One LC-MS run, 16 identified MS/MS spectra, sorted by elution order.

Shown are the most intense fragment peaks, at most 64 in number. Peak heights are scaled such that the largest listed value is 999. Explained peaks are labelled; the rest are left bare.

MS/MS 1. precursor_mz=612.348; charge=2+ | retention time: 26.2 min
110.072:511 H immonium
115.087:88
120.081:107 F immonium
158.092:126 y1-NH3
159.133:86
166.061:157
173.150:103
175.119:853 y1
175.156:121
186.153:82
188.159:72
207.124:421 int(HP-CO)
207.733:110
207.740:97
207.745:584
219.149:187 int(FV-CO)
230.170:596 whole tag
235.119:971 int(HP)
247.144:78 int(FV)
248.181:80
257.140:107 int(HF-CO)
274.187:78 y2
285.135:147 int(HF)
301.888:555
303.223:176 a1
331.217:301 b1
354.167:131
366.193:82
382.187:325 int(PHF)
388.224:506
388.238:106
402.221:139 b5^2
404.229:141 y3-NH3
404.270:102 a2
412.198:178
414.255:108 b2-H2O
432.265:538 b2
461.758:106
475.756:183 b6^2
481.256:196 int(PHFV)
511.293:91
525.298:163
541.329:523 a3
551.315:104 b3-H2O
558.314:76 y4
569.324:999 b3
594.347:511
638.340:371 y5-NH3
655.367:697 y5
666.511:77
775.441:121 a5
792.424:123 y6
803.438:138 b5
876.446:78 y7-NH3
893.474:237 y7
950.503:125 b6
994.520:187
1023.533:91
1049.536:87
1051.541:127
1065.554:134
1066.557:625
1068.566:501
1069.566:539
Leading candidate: (tmt)-TTHPHFVR
Confidence: near certain, 99%
Backbone bonds with an ion: 7 of 7
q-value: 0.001

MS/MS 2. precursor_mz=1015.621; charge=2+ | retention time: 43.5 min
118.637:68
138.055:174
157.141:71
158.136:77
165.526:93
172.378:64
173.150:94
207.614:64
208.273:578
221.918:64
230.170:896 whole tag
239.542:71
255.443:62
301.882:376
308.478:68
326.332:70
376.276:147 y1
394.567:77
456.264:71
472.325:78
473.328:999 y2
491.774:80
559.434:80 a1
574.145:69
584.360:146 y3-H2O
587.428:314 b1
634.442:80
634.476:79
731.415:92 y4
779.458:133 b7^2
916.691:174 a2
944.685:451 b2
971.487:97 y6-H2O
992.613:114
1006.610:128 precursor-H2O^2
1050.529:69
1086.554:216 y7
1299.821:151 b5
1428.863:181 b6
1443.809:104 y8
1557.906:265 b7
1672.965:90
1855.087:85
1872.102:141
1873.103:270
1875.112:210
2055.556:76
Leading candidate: (tmt)-K(tmt)K(tmt)PEEEEPK(tmt)
Confidence: near certain, 99%
Backbone bonds with an ion: 6 of 8
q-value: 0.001
Protein: Titin (Ttn, A2ASS6)

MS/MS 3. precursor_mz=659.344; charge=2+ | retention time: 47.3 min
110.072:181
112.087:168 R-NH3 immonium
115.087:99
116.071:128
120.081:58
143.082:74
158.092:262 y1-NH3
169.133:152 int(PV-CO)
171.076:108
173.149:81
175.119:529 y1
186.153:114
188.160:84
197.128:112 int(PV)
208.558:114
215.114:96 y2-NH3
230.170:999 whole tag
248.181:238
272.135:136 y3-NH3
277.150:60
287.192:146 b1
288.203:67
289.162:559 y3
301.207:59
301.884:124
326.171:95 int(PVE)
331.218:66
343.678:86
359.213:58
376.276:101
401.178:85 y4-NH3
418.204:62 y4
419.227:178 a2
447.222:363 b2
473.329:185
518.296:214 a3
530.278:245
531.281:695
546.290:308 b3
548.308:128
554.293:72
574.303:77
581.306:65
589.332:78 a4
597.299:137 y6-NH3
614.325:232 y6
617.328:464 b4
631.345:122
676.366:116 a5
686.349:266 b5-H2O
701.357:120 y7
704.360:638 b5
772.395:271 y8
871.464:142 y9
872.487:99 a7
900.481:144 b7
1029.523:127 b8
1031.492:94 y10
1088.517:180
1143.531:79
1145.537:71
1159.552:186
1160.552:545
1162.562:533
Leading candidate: (tmt)-GC(cam)VASPVEGGR
Confidence: near certain, 99%
Backbone bonds with an ion: 8 of 10
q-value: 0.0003
Protein: Synaptopodin-2 (Synpo2, Q91YE8)

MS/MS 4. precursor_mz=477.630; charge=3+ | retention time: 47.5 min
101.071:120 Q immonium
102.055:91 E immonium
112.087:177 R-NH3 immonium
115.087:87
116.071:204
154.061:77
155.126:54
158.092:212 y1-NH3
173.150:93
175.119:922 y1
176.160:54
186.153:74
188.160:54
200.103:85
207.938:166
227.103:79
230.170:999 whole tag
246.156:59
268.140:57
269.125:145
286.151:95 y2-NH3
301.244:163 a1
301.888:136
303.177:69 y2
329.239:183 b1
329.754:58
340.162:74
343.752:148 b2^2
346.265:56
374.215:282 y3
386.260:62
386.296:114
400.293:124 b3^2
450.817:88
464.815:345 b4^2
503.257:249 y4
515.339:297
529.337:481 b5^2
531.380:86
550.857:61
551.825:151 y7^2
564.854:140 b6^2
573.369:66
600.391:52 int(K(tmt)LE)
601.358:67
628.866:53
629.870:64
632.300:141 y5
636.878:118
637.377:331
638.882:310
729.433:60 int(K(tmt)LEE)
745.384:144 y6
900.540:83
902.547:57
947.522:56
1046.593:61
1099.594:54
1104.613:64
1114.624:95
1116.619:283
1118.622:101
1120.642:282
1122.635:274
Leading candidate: (tmt)-VK(tmt)LEEAQR
Confidence: near certain, 99%
Backbone bonds with an ion: 7 of 7
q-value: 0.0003
Protein: Myosin-6 (Myh6, Q02566)

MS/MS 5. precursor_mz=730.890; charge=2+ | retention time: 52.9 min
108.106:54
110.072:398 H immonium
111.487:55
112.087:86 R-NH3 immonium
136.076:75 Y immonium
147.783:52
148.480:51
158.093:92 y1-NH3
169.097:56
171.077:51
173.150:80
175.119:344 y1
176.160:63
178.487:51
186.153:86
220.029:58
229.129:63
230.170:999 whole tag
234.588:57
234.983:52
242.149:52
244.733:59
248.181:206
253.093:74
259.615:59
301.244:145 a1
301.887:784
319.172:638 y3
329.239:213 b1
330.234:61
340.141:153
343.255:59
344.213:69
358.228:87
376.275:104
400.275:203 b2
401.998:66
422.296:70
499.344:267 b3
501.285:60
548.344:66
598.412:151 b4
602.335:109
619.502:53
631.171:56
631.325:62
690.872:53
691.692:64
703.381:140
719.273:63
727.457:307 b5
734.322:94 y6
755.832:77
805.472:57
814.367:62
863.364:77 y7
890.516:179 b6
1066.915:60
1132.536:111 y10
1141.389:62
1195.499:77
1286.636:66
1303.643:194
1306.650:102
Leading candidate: (tmt)-VAVVEYHDGSR
Confidence: near certain, 99%
Backbone bonds with an ion: 8 of 10
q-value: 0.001
Protein: von Willebrand factor (Vwf, Q8CIZ8)

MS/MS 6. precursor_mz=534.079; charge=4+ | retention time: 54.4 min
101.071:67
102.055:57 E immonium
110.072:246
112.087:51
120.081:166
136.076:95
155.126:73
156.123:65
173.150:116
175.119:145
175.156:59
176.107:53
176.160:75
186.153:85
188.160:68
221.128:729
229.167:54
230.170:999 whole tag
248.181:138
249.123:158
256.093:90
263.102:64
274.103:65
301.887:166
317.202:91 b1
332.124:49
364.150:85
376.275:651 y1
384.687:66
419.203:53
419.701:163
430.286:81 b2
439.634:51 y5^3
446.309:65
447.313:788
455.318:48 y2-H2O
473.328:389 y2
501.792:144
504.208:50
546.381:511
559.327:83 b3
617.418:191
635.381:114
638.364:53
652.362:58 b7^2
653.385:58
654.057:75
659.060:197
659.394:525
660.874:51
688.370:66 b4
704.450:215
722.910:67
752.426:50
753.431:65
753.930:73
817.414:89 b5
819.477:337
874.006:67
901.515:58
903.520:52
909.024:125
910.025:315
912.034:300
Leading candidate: (tmt)-SIEEEK(tmt)EK(tmt)PK(tmt)
Confidence: very likely, 90%
Backbone bonds with an ion: 8 of 9
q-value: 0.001
Protein: Androgen-induced gene 1 protein (Aig1, Q9D8B1)

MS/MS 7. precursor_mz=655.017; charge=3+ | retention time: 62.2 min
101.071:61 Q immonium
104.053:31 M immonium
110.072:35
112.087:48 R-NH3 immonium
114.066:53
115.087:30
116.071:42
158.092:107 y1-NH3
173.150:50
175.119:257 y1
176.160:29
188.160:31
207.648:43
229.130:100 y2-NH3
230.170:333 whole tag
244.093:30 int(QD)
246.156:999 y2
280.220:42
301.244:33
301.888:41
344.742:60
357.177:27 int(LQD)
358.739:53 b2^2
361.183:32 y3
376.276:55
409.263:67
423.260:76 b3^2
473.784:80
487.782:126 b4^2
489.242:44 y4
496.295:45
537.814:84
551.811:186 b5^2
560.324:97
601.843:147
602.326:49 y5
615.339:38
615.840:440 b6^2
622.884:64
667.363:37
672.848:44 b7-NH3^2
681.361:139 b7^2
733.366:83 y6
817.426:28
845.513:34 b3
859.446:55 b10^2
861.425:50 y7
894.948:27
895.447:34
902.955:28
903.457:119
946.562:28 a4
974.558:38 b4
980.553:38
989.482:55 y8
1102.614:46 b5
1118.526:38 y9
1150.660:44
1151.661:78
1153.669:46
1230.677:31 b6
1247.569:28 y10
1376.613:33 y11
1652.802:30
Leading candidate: (tmt)-K(tmt)EEEQQMLQDAR
Confidence: near certain, 99%
Backbone bonds with an ion: 11 of 11
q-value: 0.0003
Protein: Protein phosphatase 1 regulatory subunit 12B (Ppp1r12b, Q8BG95)

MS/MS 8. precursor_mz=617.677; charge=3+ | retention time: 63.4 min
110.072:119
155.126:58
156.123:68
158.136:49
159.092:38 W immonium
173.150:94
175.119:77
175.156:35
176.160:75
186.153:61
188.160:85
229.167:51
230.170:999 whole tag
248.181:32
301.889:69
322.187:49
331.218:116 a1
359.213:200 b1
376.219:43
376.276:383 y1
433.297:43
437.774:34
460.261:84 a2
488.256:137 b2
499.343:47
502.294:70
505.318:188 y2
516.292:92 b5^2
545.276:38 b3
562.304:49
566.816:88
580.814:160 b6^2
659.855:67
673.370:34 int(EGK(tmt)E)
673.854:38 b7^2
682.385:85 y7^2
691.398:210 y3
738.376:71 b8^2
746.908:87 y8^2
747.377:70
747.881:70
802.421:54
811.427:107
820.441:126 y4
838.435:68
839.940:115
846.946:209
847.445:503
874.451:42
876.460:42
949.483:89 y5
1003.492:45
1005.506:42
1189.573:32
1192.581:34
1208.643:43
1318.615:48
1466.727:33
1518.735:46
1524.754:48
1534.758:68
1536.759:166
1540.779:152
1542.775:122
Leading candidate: (tmt)-EEGK(tmt)EEWEK(tmt)
Confidence: near certain, 99%
Backbone bonds with an ion: 8 of 8
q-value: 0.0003
Protein: Titin (Ttn, A2ASS6)

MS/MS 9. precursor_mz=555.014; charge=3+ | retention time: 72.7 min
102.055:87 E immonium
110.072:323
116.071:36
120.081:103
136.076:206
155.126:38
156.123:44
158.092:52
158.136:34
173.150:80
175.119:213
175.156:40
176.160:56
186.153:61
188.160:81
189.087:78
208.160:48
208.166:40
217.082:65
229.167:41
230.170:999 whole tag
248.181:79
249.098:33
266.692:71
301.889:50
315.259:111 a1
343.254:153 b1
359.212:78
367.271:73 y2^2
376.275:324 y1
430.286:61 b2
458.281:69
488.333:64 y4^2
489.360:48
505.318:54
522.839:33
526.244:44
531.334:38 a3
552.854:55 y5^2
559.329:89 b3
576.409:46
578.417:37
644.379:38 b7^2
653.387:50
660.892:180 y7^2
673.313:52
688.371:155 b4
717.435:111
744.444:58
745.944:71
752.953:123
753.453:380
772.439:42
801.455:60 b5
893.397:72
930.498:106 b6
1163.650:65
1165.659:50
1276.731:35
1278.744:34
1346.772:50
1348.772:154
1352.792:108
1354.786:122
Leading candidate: (tmt)-LSEEIEK(tmt)K(tmt)
Confidence: near certain, 99%
Backbone bonds with an ion: 7 of 7
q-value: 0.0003
Protein: TRIO and F-actin-binding protein (Triobp, Q99KW3)

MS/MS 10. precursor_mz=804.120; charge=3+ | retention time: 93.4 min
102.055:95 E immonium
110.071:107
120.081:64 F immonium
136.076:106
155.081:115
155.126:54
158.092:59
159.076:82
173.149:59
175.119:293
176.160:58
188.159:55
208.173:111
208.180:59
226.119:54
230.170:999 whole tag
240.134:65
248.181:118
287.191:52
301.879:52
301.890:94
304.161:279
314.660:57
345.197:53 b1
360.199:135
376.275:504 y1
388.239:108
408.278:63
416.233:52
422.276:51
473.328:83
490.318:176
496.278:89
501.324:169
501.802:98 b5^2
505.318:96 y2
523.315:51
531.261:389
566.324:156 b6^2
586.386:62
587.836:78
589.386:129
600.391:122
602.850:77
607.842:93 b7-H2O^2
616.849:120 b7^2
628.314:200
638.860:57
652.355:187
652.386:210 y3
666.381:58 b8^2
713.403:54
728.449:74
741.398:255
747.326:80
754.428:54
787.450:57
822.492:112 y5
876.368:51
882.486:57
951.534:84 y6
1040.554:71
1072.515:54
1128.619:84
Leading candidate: (tmt)-DK(tmt)TAQETVQEGIFEK(tmt)
Confidence: near certain, 99%
Backbone bonds with an ion: 10 of 14
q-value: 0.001
Protein: M-phase phosphoprotein 8 (Mphosph8, Q3TYA6)

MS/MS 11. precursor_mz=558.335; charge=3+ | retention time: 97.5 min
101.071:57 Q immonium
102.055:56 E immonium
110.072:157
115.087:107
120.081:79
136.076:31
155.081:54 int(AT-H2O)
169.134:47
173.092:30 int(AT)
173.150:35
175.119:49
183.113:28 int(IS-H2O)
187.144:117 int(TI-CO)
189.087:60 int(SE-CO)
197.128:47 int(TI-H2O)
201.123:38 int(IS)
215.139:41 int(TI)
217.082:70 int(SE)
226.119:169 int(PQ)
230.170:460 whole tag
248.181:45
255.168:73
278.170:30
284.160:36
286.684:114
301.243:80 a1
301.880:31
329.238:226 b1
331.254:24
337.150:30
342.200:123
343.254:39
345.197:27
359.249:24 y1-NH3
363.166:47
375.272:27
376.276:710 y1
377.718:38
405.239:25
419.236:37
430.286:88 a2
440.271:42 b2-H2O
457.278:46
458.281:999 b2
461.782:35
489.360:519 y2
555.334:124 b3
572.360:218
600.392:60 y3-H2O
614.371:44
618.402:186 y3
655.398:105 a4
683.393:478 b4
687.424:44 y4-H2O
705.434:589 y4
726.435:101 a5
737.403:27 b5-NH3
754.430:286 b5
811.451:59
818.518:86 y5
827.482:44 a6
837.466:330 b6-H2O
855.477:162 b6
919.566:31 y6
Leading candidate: (tmt)-VEPQATISEIK(tmt)
Confidence: near certain, 99%
Backbone bonds with an ion: 10 of 10
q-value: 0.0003
Protein: Very-long-chain enoyl-CoA reductase (Tecr, Q9CY27)

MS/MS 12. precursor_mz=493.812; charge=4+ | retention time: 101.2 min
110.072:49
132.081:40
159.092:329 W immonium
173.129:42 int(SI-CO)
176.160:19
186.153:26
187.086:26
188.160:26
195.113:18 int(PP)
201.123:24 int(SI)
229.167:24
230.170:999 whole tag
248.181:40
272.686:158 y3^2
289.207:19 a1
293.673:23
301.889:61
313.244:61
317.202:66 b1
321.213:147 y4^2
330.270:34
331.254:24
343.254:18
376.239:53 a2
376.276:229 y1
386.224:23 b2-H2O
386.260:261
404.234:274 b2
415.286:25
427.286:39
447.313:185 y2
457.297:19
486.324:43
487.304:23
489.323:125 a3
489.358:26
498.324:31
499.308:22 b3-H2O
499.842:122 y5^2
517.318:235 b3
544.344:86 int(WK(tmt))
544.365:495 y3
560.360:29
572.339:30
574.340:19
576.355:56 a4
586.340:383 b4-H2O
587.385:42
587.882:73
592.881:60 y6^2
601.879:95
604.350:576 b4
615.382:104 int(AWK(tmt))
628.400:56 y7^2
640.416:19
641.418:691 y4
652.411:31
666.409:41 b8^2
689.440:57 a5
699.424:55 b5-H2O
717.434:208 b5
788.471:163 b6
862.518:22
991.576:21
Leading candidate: (tmt)-SSISLAWK(tmt)PPAK(tmt)
Confidence: near certain, 99%
Backbone bonds with an ion: 11 of 11
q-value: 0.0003
Protein: Titin (Ttn, A2ASS6)

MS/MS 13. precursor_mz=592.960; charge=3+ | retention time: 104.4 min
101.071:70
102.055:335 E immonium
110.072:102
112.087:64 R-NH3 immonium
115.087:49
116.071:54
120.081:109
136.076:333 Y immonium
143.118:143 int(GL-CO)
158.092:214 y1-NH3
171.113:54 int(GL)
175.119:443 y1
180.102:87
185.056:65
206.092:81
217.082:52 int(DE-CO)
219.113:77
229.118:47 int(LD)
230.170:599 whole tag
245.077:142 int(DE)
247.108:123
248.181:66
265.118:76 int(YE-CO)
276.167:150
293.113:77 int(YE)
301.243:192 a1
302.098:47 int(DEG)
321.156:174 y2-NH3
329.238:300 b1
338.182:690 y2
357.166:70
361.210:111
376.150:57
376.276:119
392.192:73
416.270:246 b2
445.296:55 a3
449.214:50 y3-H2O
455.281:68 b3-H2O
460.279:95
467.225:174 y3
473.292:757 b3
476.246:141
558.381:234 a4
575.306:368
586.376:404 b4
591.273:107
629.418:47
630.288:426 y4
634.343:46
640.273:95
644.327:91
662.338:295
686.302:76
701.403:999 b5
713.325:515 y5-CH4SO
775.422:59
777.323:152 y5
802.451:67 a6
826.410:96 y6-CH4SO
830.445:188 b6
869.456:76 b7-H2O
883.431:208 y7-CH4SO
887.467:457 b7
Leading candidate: (tmt)-VSGLDEGLM(ox)YEYR
Confidence: near certain, 99%
Backbone bonds with an ion: 12 of 12
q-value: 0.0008
Protein: Titin (Ttn, A2ASS6)

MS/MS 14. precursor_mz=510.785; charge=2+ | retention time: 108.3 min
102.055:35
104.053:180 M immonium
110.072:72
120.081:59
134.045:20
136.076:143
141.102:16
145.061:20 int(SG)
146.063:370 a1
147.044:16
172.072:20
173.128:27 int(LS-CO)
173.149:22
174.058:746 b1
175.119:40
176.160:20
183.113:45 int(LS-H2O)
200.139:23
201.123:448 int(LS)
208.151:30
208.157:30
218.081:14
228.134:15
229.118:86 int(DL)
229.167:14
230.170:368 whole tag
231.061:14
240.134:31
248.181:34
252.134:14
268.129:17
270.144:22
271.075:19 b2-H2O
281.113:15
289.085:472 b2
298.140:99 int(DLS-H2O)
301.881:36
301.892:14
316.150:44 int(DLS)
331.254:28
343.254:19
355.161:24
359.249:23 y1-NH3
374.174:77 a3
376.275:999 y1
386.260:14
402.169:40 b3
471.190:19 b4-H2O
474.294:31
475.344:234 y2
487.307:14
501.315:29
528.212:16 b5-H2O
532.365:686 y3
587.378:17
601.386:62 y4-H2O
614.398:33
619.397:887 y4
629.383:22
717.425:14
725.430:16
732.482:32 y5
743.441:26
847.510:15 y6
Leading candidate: (ac)-MDLSGVK(tmt)
Confidence: near certain, 99%
Backbone bonds with an ion: 6 of 6
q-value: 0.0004
Protein: RNA-binding protein with serine-rich domain 1 (Rnps1, Q99M28)

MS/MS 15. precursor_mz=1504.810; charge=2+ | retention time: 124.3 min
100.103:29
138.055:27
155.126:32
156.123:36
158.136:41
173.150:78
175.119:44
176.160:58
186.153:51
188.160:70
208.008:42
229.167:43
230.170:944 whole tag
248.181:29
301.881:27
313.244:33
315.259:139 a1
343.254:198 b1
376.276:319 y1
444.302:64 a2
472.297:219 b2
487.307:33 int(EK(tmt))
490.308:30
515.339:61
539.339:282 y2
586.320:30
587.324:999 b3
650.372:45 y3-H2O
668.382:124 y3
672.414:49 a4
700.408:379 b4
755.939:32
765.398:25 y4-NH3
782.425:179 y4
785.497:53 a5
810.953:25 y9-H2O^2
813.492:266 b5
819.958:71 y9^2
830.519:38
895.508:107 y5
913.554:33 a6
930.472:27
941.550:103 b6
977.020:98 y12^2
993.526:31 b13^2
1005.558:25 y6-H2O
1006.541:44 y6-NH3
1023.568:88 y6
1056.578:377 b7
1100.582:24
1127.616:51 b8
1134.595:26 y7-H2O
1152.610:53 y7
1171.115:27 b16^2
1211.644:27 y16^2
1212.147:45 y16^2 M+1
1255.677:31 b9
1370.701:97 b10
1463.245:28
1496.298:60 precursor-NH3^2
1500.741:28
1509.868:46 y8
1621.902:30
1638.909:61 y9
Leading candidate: (tmt)-LEDLLQDAQDEK(tmt)EQLNEYK(tmt)
Confidence: near certain, 99%
Backbone bonds with an ion: 18 of 18
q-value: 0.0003
Protein: Plectin (Plec, Q9QXS1)

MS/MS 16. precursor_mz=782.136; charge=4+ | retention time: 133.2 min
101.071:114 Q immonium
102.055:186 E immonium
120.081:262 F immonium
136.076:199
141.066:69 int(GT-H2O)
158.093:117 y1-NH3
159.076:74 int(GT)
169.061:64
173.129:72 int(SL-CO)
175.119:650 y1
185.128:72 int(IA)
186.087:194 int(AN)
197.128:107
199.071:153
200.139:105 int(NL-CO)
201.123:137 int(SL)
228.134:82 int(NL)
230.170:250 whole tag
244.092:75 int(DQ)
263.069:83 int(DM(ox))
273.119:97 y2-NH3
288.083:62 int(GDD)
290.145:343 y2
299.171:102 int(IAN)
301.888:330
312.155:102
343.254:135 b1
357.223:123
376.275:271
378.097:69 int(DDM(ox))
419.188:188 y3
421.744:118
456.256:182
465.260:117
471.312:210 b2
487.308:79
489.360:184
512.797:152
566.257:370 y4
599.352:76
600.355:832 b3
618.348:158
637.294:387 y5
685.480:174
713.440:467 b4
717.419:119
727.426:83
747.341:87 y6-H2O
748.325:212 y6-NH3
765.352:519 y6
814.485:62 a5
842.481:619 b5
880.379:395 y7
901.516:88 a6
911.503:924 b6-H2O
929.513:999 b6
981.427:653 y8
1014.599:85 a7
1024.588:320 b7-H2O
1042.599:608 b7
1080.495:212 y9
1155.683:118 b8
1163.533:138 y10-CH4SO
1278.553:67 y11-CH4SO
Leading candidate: (tmt)-LQELESLIANLGTGDDM(ox)VTDQAFEDR
Confidence: near certain, 99%
Backbone bonds with an ion: 17 of 25
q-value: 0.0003
Protein: Laminin subunit gamma-1 (Lamc1, P02468)

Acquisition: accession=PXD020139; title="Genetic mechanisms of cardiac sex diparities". The material is from Mus musculus. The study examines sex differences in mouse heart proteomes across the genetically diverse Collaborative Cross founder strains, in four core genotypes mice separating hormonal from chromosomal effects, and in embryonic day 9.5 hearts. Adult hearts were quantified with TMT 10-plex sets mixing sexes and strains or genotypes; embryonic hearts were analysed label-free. Conditions of this sample: material: heart; mixed conditions: sexes and strains or genotypes in one TMT set; fraction: 3. The proteins were cleaved with trypsin. Run on Q Exactive HF, fragmented with HCD.